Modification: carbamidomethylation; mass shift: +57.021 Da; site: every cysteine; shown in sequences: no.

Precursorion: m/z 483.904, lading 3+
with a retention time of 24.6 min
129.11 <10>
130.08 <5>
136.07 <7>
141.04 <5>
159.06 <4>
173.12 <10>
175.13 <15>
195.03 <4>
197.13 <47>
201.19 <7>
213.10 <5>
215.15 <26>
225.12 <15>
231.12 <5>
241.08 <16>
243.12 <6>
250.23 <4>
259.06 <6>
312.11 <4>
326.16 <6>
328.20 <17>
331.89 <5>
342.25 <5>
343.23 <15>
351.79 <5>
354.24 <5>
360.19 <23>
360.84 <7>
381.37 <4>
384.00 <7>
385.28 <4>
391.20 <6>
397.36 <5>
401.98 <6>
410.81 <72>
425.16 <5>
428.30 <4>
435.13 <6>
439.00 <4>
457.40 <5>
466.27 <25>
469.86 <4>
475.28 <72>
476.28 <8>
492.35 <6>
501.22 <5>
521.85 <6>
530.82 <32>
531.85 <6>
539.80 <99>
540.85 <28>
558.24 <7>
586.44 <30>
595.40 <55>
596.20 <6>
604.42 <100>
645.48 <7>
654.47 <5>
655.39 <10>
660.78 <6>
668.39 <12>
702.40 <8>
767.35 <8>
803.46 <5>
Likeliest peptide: ELEEETGYRPAR [secure, 99%]
Calculated monoisotopic mass: 1448.6896 Da; Bonds covered: 6 of 11; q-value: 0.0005; Measured neutral mass: 1448.690 Da; Stretches of unproven order: E1-L2, T6-R9, P10-A11
Assigned peaks: 175.13 is y1 | 343.23 is y3 | 410.81 is y7^2+ | 475.28 is y8^2+ | 539.80 is y9^2+ | 604.42 is y10^2+ | 243.12 is b2 | 501.22 is b4 | 466.27 is y8-H2O^2+ | 530.82 is y9-H2O^2+ | 595.40 is y10-H2O^2+ | 225.12 is b2-H2O | 215.15 is a2 | 360.19 is y6^2+ or y9^3+ | 136.07 is Imm-Y

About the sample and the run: The study covers Rhizobium sp. Leaf68 and Sphingomonas sp. Leaf257. Proteins were subjected to digestion with trypsin. Data were collected with HCD fragmentation on Orbitrap Fusion. The fragment scans are low resolution (about ±0.5 m/z).